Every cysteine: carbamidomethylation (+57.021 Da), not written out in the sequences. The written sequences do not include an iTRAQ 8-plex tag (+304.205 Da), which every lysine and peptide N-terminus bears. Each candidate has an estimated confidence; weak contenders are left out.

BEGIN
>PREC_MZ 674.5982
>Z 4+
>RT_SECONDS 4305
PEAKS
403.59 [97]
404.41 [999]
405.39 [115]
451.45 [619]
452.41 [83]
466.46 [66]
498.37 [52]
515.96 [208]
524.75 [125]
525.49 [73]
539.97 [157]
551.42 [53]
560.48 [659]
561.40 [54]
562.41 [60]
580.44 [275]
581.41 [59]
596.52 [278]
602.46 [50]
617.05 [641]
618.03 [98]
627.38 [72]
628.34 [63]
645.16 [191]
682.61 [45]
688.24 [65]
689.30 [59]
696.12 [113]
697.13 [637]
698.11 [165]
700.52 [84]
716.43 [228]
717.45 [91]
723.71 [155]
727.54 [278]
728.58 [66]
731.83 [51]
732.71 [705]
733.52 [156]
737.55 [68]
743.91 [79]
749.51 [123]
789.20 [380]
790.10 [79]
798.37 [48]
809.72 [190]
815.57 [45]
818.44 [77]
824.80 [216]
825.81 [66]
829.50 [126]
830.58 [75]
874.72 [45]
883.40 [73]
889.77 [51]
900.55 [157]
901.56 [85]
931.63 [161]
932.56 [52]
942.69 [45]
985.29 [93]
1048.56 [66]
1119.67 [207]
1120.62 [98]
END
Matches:
* VPSTETEALASNLM(ox)GM(ox)FEK [confident]
PTMs: oxidation on M14 and oxidation on M16
Chemical formula: C102[13C]14H191N27[15N]2O39S2
Theoretical neutral mass: 2694.3706 Da
Precursor error: -2.6 ppm
Backbone bonds with an ion: 13 of 18
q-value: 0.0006
Protein: Rab GDP dissociation inhibitor alpha (Gdi1, P50398)
Protein positions: 119-137
Precursor neutral mass: 2694.364 Da
Order not shown by the fragments: P2-E5, T6-E7, G15-M16
Peaks accounted for:
b1: 404.41
b1 M+1: 405.39
y1: 451.45
y1 M+1: 452.41
y5++: 466.46
y6++: 539.97
a3: 560.48
y2-H2O: 562.41
y2: 580.44
y2 M+1: 581.41
y7++: 596.52
b9++: 617.05
b11++: 696.12
y9++: 697.13
y3: 727.54
y3 M+1: 728.58
y10++: 732.71
y11++: 789.20
b13++: 809.72
y12-H2O++: 815.57
b5: 818.44
y12++: 824.80
y5: 931.63
y5 M+1: 932.56
b16++: 985.29
b7: 1048.56
b8: 1119.67
b8 M+1: 1120.62

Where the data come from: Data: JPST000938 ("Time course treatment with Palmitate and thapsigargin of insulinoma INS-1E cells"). Taxon: Rattus rattus. Recorded for this sample: material: INS-1E insulinoma cells; strain: INS-1E. Digestion was done with trypsin. Mass spectrometer: LTQ Orbitrap Velos. Fragmentation method: CID. Fragment m/z values are accurate only to about 0.5.